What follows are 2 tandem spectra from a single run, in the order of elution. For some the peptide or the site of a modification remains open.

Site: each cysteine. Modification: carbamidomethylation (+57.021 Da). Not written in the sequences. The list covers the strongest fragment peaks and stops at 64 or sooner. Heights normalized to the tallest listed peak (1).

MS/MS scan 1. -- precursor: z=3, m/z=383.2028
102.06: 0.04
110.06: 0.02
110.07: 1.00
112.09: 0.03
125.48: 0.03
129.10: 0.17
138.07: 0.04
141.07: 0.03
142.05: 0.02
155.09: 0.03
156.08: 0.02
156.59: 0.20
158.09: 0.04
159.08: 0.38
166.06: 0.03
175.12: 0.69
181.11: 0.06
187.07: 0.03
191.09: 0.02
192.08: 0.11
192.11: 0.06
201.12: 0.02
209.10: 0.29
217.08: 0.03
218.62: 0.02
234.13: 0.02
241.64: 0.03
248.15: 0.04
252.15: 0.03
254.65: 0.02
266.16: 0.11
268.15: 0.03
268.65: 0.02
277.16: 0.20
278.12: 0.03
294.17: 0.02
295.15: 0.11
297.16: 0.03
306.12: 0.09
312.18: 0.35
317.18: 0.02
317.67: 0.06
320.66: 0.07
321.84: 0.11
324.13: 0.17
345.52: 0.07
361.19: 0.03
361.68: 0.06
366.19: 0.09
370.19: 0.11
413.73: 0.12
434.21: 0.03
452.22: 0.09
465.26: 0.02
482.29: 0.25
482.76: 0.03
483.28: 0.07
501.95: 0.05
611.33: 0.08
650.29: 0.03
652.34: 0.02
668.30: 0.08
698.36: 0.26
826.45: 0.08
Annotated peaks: {"y1": 175.12, "y2": 312.18, "y2^2": 156.59, "y4": 482.29, "y4^2": 241.64, "y5^2": 277.16, "b2": 294.17, "y1-17": 158.09, "y2-17": 295.15, "y4-17": 465.26, "y5-17^2": 268.65, "internal HA-28": 181.11, "internal HA": 209.10, "immonium H": 110.07, "immonium R-17": 112.09}
Best candidate: HRYHAAVHR with an M+1 precursor
Estimated confidence: more likely than not

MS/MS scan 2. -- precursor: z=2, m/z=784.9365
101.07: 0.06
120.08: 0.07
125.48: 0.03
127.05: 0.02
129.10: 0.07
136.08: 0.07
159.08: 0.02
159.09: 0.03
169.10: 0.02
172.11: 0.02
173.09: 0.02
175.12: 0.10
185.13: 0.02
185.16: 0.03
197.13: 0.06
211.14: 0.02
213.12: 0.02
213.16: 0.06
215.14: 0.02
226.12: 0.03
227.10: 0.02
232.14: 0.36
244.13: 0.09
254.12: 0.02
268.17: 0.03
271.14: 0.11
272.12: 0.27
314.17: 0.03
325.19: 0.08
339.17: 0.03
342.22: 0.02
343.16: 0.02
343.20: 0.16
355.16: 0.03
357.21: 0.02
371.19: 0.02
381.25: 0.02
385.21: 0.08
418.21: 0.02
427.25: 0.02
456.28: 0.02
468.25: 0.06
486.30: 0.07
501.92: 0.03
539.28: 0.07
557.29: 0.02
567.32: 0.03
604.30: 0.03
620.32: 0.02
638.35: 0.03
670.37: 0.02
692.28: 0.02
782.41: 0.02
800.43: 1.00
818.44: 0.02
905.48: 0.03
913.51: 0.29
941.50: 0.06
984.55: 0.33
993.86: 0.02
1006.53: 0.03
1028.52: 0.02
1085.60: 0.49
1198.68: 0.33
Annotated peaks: {"y1": 175.12, "y2": 232.14, "y6": 604.30, "y8": 800.43, "y9": 913.51, "y10": 984.55, "y11": 1085.60, "y12": 1198.68, "b3": 272.12, "b4": 371.19, "y8-18": 782.41, "b3-18": 254.12, "b6-18": 567.32, "b7-18": 638.35, "a3": 244.13, "a4": 343.20, "internal TA": 173.09, "internal AL": 185.13, "internal VL-28": 185.16, "internal PV": 197.13, "internal LP": 211.14, "internal VL": 213.16, "internal LT": 215.14, "internal VADG": 343.16, "internal VSVA": 357.21, "internal ALPV": 381.25, "internal N(+0.98)GVL": 385.21}
Best candidate: VN(+0.98)GVLTALPVSVADGR
Estimated confidence: almost certain
Monoisotopic mass: 1567.8570 Da

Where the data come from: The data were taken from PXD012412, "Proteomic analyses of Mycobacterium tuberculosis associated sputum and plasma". The study's record names Mycobacterium tuberculosis and Homo sapiens. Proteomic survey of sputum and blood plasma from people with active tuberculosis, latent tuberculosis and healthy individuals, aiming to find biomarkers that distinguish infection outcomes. The sample: extract: FASP tryptic digest. Protease for the digest: trypsin. These are HCD spectra acquired on Q Exactive.